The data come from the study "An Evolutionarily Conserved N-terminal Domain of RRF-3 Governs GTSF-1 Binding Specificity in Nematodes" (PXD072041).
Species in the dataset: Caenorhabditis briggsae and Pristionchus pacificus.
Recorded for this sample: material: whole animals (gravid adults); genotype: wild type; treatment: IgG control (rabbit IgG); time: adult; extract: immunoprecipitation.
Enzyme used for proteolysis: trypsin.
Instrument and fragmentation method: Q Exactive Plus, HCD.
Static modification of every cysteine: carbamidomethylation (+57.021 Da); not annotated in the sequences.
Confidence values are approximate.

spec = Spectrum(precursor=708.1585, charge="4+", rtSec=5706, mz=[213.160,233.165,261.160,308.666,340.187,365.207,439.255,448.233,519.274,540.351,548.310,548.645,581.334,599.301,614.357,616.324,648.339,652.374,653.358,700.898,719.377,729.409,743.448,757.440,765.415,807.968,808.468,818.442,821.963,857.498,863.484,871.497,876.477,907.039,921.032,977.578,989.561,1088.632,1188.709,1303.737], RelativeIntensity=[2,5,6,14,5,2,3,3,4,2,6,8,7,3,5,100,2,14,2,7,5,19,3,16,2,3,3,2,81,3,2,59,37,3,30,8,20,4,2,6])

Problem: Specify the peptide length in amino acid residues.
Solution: 25 residues.

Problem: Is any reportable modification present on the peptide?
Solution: No.

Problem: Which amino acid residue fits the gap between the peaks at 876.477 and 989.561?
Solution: The spacing of 113.084 matches leucine or isoleucine (L/I), whose residue mass is 113.084.

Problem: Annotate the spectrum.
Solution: 213.16 is int. LV | 233.17 is int. IF-CO | 261.16 is int. IF | 308.67 is y(5)++ | 340.19 is int. PLE | 365.21 is y(6)++ | 439.26 is int. PLEV | 448.23 is y(3) | 519.27 is y(4) | 540.35 is b(5) | 548.31 is b(15)+++ | 548.65 is b(15)+++ isotope | 581.33 is b(16)+++ | 599.30 is y(5)-NH3 | 614.36 is b(17)+++ | 616.32 is y(5) | 652.37 is b(12)++ | 700.90 is b(13)++ | 729.41 is y(6) | 757.44 is b(14)++ | 821.96 is b(15)++ | 871.50 is b(16)++ | 876.48 is y(7) | 921.03 is b(17)++ | 977.58 is b(18)++ | 989.56 is y(8) | 1088.63 is y(9) | 1188.71 is b(11) | 1303.74 is b(12)

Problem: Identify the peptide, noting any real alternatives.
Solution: KAQLVLIAHDVDPLEVVIFLPALCR
Probability correct: 0.99

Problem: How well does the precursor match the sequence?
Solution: The error is +2.2 ppm, given a calculated m/z of 708.1569.

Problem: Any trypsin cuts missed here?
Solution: The chain stayed uncut after K1, which makes 1.